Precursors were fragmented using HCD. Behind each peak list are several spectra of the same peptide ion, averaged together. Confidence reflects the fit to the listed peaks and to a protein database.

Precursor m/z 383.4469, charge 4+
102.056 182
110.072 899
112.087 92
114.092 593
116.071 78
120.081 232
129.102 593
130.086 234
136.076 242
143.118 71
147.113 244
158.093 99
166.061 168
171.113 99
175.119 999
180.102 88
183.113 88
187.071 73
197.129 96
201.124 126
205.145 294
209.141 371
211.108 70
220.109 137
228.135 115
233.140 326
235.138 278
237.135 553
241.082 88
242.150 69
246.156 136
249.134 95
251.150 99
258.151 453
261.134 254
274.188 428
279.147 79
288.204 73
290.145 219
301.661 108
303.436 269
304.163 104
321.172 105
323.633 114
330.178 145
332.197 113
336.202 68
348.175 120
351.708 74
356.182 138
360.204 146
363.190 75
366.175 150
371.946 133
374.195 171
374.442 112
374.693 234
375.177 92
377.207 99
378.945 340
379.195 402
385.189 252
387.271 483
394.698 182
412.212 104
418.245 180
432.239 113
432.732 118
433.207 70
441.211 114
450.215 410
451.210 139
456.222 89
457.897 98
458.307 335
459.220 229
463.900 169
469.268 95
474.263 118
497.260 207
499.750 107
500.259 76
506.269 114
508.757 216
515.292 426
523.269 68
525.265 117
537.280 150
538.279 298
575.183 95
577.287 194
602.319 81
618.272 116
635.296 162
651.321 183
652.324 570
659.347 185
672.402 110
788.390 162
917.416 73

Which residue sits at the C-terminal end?
Arginine, written R.

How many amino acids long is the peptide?
It has 13 residues.

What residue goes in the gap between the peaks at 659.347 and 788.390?
Here the gap is 129.043, a match for glutamate (E) with its residue mass of 129.043.

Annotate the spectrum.
102.056 (immonium E); 110.072 (immonium H); 112.087 (immonium R-NH3); 114.092 (a1); 158.093 (y1-NH3); 175.119 (y1); 187.071 (int EG); 209.141 (int HV-CO); 237.135 (int HV); 249.134 (b4-H2O 2+); 251.150 (a2); 258.151 (y4 2+); 261.134 (b2-H2O); 279.147 (b2); 290.145 (y2); 301.661 (y5 2+); 321.172 (y6-H2O 2+); 330.178 (y6 2+); 336.202 (int VHV); 348.175 (y12 4+); 360.204 (b3-H2O); 363.190 (b6-H2O 2+); 366.175 (int HVE); 374.195 (int HVH); 378.945 (p-H2O 4+); 379.195 (p-NH3 4+); 385.189 (y10 3+); 394.698 (y7 2+); 418.245 (y3); 450.215 (y8-H2O 2+); 456.222 (b8-H2O 2+); 459.220 (y8 2+); 463.900 (y12 3+); 497.260 (b4-H2O); 499.750 (b9-H2O 2+); 500.259 (b9-H2O 2+ isotope); 508.757 (b9 2+); 577.287 (y10 2+); 602.319 (y5); 659.347 (y6); 788.390 (y7); 917.416 (y8)

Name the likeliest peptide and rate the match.
(ac)-VHVHVEEGSPKDR
Posterior probability: 99%